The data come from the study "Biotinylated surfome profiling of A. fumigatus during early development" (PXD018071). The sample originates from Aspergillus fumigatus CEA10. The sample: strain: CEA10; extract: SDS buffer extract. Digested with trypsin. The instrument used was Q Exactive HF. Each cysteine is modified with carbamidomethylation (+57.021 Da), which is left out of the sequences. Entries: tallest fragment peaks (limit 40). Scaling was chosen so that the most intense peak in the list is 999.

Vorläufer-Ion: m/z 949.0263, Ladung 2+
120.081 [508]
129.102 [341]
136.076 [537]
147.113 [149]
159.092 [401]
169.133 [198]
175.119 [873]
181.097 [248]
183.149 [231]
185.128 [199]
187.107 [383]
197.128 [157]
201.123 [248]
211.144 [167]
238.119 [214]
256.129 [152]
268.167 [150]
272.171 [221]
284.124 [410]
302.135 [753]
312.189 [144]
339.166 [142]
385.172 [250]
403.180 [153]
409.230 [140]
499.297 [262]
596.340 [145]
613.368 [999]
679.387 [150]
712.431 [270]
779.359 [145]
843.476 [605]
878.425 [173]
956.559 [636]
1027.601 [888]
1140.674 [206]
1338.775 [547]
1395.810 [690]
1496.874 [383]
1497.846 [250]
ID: VSDVTGPTLAIMVPLLDR [confident, 99%]
Mods: none | Molecular formula: C84H145N21O26S | Calculated mass: 1896.0390 Da | Bond coverage: 12 of 17 | Protein: Translation elongation factor EF-3 (CEF3, A0A9P8SP00) | Location: 253-270 | Organism: Aspergillus fumigatus | Cleavage: one end was not made by the enzyme
Matched peaks: internal VP-CO at 169.13, y1 at 175.12, internal PL-CO at 183.15, internal LA at 185.13, b2 at 187.11, internal VP at 197.13, internal VT at 201.12, internal PL at 211.14, internal TGP-H2O at 238.12, internal TGP at 256.13, b3-H2O at 284.12, b3 at 302.14, internal PTL at 312.19, internal SDVT at 403.18, y4-NH3 at 499.30, y5-NH3 at 596.34, y5 at 613.37, y6 at 712.43, y7 at 843.48, y8 at 956.56, y9 at 1027.60, y10 at 1140.67, y12 at 1338.78, y13 at 1395.81, y14 at 1496.87